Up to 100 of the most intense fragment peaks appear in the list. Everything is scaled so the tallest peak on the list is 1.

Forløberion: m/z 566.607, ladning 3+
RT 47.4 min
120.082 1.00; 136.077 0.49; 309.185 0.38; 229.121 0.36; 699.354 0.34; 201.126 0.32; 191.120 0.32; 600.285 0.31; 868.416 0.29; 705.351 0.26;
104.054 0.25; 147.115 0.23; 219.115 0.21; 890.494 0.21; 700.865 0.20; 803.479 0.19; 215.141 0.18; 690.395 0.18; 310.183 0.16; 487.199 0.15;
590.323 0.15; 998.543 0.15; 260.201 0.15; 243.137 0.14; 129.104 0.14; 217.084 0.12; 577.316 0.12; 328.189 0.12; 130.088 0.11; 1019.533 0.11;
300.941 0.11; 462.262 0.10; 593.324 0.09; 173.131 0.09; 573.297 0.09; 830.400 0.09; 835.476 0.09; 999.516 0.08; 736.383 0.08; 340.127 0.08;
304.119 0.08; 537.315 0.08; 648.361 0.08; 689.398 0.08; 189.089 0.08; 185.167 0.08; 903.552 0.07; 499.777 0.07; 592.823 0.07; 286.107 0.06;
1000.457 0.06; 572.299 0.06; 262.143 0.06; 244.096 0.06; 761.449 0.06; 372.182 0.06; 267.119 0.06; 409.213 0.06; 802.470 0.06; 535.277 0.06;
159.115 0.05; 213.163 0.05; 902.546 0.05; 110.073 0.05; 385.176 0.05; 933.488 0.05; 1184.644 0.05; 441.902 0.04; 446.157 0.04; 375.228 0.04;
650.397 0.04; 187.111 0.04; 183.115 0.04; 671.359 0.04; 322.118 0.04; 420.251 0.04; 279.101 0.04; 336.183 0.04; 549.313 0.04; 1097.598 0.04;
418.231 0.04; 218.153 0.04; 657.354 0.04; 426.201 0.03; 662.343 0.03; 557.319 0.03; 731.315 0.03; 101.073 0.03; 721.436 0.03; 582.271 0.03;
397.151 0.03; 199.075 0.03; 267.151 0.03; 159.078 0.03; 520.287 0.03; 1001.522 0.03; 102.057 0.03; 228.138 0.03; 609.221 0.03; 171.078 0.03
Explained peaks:
y1 +K 147.12
y2 +I 260.20
y3 +D 375.23
y4 +S 462.26
y5 +Q 590.32
y6 +D 705.35
y7 +Y 868.42
b3 +SDH 340.13
b4 +F 487.20
b5 +L 600.29
b6 +V 699.35
b7 +M 830.40
y1-18 129.10
y1-17 130.09
y5-17 573.30
y7-17(2+) 426.20
b3-18 322.12
b5-18 582.27
a6 671.36
DQSD internal 446.16
immonium Q 101.07
immonium M 104.05
immonium H 110.07
immonium F 120.08
immonium Y 136.08
Shortlist: {"SDHFLVMYDQSDIK": "99%"}
Calculated mass: 1696.7767 Da | Explained intensity: 41% | Bond coverage: 11 of 13 | Observed mass: 1696.799 Da | Order not shown by the fragments: S1-H3

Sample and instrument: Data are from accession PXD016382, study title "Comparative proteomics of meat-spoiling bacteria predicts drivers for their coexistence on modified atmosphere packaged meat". Sample conditions: material: bacterial cells; medium: meat simulation medium; time: exponential growth phase. Proteolysis was carried out with trypsin. Mass spectrometer: Q Exactive HF-X. Fragmentation method: HCD.